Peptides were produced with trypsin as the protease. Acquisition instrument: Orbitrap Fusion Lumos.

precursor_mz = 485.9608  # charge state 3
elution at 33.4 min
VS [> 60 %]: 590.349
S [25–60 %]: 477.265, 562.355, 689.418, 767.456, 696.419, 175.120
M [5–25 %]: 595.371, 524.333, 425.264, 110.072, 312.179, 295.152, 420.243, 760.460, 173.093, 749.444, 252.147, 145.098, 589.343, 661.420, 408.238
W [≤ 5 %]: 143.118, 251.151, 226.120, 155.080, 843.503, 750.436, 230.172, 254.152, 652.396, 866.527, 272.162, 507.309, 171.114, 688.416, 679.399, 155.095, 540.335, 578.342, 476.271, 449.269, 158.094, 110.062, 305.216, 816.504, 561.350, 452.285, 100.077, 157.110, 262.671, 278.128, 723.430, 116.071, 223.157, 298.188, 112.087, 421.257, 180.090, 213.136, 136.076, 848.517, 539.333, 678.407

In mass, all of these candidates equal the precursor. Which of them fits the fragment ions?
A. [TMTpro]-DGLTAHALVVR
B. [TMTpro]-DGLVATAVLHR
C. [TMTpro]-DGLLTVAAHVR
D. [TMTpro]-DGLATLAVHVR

Select B ([TMTpro]-DGLVATAVLHR). b and y ions with a match: 5 for A, 16 for B, 6 for C and 5 for D.

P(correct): 0.99
Fragment matches: 110.07 is Imm-H | 112.09 is Imm-R-NH3 | 143.12 is GL-CO internal | 145.10 is AT-CO internal | 157.11 is y1-H2O+ | 158.09 is y1-NH3+ | 171.11 is GL internal | 173.09 is AT internal | 175.12 is y1+ | 213.14 is y3++ | 223.16 is LH-CO internal | 251.15 is LH internal | 254.15 is VAT-H2O internal | 262.67 is y4++ | 272.16 is VAT internal | 295.15 is y2-NH3+ | 298.19 is y5++ | 305.22 is whole tag | 312.18 is y2+ | 408.24 is y3-NH3+ | 420.24 is b1+ | 421.26 is AVLH internal | 425.26 is y3+ | 449.27 is a2+ | 477.27 is b2+ | 507.31 is y4-NH3+ | 524.33 is y4+ | 562.36 is a3+ | 578.34 is y5-NH3+ | 590.35 is b3+ | 595.37 is y5+ | 661.42 is a4+ | 678.41 is y6-H2O+ | 689.42 is b4+ | 696.42 is y6+ | 749.44 is y7-H2O+ | 750.44 is y7-NH3+ | 760.46 is b5+ | 767.46 is y7+ | 848.52 is y8-H2O+ | 866.53 is y8+